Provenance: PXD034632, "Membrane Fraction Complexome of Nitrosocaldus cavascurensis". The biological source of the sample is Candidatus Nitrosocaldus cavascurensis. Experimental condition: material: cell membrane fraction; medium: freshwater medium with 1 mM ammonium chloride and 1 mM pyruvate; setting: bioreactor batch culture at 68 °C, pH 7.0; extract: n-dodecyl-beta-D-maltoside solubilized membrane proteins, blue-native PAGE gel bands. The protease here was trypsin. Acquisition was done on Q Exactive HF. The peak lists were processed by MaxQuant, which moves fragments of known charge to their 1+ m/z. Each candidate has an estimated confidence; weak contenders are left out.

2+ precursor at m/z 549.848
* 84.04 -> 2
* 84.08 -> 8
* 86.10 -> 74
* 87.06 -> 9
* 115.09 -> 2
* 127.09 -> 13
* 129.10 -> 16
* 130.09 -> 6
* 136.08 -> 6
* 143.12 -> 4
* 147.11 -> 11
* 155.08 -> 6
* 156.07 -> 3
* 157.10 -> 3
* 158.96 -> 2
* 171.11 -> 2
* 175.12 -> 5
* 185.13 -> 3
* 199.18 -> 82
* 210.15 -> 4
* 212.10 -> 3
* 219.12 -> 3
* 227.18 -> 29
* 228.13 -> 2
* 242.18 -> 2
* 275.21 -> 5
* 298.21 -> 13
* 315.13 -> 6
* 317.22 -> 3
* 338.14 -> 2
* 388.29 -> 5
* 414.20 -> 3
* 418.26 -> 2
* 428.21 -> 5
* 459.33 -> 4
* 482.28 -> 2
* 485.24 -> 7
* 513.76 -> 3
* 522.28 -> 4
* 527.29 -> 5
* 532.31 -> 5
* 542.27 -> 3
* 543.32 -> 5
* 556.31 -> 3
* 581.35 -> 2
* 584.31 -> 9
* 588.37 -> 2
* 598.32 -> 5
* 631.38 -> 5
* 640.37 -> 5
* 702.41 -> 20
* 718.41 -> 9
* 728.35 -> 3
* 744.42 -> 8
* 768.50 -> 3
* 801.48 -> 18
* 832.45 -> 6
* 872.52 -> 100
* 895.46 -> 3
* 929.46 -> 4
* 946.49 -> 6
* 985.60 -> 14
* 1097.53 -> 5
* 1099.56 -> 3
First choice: LIAVNEALKK - 0.99
Modified residues: none
Bonds covered: 9 of 9
Organism: Candidatus Nitrosocaldus
Observed mass: 1097.681 Da
Stretches of unproven order: none
Marked peaks:
* 84.04 -> 2 imm E-H2O
* 84.08 -> 8 imm K-NH3
* 86.10 -> 74 imm L/I
* 87.06 -> 9 imm N
* 115.09 -> 2 ?
* 127.09 -> 13 ?
* 129.10 -> 16 y1-H2O+
* 130.09 -> 6 y1-NH3+
* 136.08 -> 6 ?
* 143.12 -> 4 int. AV-CO
* 147.11 -> 11 y1+
* 155.08 -> 6 ?
* 156.07 -> 3 ?
* 157.10 -> 3 ?
* 158.96 -> 2 ?
* 171.11 -> 2 int. AV
* 175.12 -> 5 ?
* 185.13 -> 3 int. IA
* 199.18 -> 82 a2+
* 210.15 -> 4 ?
* 212.10 -> 3 ?
* 219.12 -> 3 ?
* 227.18 -> 29 b2+
* 228.13 -> 2 ?
* 242.18 -> 2 int. LK
* 275.21 -> 5 y2+
* 298.21 -> 13 b3+
* 315.13 -> 6 int. NEA
* 317.22 -> 3 ?
* 338.14 -> 2 ?
* 388.29 -> 5 y3+
* 414.20 -> 3 int. AVNE
* 418.26 -> 2 ?
* 428.21 -> 5 int. NEAL
* 459.33 -> 4 y4+
* 482.28 -> 2 ?
* 485.24 -> 7 ?
* 513.76 -> 3 ?
* 522.28 -> 4 ?
* 527.29 -> 5 ?
* 532.31 -> 5 ?
* 542.27 -> 3 ?
* 543.32 -> 5 ?
* 556.31 -> 3 ?
* 581.35 -> 2 ?
* 584.31 -> 9 ?
* 588.37 -> 2 y5+
* 598.32 -> 5 ?
* 631.38 -> 5 ?
* 640.37 -> 5 ?
* 702.41 -> 20 y6+
* 718.41 -> 9 ?
* 728.35 -> 3 ?
* 744.42 -> 8 ?
* 768.50 -> 3 ?
* 801.48 -> 18 y7+
* 832.45 -> 6 ?
* 872.52 -> 100 y8+
* 895.46 -> 3 ?
* 929.46 -> 4 ?
* 946.49 -> 6 ?
* 985.60 -> 14 y9+
* 1097.53 -> 5 ?
* 1099.56 -> 3 ?